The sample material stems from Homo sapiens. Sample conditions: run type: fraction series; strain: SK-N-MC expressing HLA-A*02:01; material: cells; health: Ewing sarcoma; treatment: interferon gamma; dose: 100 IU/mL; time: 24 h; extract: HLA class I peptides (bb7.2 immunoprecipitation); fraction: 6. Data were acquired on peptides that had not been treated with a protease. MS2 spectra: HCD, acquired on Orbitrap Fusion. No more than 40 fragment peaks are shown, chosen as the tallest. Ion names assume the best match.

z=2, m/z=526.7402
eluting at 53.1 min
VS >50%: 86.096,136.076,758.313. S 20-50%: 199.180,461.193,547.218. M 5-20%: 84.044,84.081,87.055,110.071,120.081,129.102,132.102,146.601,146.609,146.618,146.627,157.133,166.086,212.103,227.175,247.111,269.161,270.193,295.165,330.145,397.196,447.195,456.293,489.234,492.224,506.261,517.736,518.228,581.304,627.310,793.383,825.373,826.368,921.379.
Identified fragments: y1 = 132.10; y2 = 295.17; y4 = 506.26; b2 = 247.11; b5 = 547.22; b7 = 758.31; b8 = 921.38; y4-NH3 = 489.23; precursor-H2O 2+ = 517.74; precursor-NH3 2+ = 518.23; internal PN = 212.10; imm(L/I) = 86.10; imm(N) = 87.06; imm(Y) = 136.08
Interpretation: VM[+15.9949]ANDPNYL [99%]
PTMs: oxidation on M2 | Chemical formula: C45H69N11O16S | Precursor error: +1.3 ppm | Intensity explained: 55% | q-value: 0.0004 | From protein: Serine/threonine-protein phosphatase 2A 65 kDa regulatory subunit A beta isoform (PPP2R1B, P30154) | Neutral mass: 1051.466 Da | Order taken from the database: V1-M2, A3-D5, P6-N7